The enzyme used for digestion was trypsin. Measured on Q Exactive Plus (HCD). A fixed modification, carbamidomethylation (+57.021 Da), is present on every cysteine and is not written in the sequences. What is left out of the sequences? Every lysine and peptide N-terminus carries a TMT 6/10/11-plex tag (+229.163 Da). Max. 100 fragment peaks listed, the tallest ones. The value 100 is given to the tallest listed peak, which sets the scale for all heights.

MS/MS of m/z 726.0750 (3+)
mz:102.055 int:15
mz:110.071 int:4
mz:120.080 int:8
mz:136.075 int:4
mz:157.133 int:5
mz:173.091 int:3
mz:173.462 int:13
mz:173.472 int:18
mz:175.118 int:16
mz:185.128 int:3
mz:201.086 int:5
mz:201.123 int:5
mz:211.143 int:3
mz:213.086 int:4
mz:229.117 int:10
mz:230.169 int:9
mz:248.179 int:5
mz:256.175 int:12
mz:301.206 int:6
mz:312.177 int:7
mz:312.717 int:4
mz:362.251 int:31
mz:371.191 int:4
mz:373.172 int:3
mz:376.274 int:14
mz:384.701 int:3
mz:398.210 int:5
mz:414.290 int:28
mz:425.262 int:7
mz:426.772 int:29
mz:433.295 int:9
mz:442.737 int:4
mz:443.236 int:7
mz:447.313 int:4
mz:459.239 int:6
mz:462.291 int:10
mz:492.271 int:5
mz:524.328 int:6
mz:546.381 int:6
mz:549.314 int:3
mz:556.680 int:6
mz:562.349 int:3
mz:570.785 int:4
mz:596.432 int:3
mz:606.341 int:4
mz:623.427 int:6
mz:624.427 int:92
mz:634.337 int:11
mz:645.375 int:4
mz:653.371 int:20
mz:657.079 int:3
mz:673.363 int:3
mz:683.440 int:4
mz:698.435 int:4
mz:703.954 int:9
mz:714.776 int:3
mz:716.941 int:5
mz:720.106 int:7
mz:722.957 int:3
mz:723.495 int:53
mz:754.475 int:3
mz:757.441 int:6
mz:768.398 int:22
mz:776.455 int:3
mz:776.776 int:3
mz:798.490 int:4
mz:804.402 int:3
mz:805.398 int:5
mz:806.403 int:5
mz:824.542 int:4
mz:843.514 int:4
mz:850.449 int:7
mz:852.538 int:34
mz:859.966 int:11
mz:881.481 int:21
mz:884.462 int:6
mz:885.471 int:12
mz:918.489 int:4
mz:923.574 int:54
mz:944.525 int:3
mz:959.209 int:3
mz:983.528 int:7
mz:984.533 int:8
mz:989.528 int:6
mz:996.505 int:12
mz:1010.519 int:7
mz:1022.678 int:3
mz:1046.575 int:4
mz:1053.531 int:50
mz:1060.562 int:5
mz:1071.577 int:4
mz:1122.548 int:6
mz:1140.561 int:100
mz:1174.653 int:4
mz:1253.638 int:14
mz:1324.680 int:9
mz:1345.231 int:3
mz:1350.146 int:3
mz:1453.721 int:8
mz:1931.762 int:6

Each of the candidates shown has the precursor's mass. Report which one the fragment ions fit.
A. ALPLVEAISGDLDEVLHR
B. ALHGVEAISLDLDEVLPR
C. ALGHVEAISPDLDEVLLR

Result: A, ALPLVEAISGDLDEVLHR. The b and y ion matches total 21 for A, 3 for B and 3 for C.

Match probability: 99%
Fragment ions:
102.055	imm(E)
110.071	imm(H)
157.133	AI-CO internal
173.091	EA-CO internal
175.118	y1
185.128	AI internal
201.086	EA internal
201.123	IS internal
211.143	LP internal
229.117	VE internal
230.169	tag ion
301.206	b1
312.177	y2
373.172	ISGD internal
384.701	y6^2+
414.290	b2
425.262	y3
524.328	y4
570.785	y10^2+
596.432	a4
624.427	b4
653.371	y5
723.495	b5
768.398	y6
824.542	a6
852.538	b6
881.481	y7
923.574	b7
996.505	y8
1053.531	y9
1122.548	y10-H2O
1140.561	y10
1253.638	y11
1324.680	y12
1453.721	y13